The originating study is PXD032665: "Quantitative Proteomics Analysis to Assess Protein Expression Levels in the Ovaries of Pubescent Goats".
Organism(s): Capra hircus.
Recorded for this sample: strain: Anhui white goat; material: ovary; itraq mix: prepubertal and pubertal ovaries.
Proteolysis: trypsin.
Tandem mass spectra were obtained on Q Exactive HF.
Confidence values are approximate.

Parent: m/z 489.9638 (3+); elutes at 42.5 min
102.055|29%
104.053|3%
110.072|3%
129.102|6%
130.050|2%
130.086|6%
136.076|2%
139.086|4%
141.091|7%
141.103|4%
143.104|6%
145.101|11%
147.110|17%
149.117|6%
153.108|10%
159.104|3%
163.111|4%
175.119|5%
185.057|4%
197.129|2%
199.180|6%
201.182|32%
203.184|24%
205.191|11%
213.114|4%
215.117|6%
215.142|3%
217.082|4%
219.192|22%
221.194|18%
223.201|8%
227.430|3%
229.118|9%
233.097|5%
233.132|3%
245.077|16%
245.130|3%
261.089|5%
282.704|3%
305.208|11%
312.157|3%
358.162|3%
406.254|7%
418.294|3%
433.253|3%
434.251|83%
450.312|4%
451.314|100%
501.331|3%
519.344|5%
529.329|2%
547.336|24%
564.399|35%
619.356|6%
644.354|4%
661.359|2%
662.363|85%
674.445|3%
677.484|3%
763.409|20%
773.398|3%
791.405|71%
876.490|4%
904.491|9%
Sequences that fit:
#1 (itraq8)-EIDELIK(itraq8) - more likely than not
#2 (itraq8)-ELDELLK(itraq8) - less likely
Observed mass: 1466.870 Da
Fragment matches under the best match: {"102.055": "imm(E)", "217.082": "internal DE-CO", "229.118": "internal ID", "245.077": "internal DE", "282.704": "y2++", "358.162": "internal IDE", "406.254": "a1", "434.251": "b1", "451.314": "y1", "519.344": "a2", "529.329": "b2-H2O", "547.336": "b2", "564.399": "y2", "644.354": "b3-H2O", "662.363": "b3", "677.484": "y3", "763.409": "a4", "773.398": "b4-H2O", "791.405": "b4", "876.490": "a5", "904.491": "b5"}